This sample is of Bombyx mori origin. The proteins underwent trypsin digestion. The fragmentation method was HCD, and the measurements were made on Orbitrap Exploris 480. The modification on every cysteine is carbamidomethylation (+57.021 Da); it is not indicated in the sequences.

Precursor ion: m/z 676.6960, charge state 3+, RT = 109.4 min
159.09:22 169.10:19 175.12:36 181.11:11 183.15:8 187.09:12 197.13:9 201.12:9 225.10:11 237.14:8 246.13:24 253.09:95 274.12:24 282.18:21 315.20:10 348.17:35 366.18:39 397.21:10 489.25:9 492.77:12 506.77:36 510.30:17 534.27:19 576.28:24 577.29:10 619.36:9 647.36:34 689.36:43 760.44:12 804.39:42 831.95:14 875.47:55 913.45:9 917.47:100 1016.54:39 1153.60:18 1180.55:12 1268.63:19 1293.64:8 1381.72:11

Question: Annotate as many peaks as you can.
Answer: y8+ = 917.47, b2+ = 253.09, b8+ = 875.47, y6+ = 689.36, y7+ = 804.39, b3+ = 366.18, y9+ = 1016.54, y1+ = 175.12, b9++ = 506.77, b3-H2O+ = 348.17, b6+ = 647.36, y5+ = 576.28, int. LPA = 282.18, b5+ = 534.27, y11+ = 1268.63, int. PA = 169.10, y10+ = 1153.60, int. PAIID = 510.30, y15++ = 831.95, b7+ = 760.44, a2+ = 225.10, y12+ = 1381.72, int. DLPA = 397.21, a6+ = 619.36, y4+ = 489.25, int. IS = 201.12, int. HV = 237.14

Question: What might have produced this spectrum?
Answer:
- HDLPAIIDHVLDISGQER: 99%

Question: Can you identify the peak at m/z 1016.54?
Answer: You are looking at y9+ at m/z 1016.54, which corresponds to the last 9 residues (VLDISGQER), charge 1+.

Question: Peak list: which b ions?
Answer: b2, b3, b5, b6, b7, b8 and b9.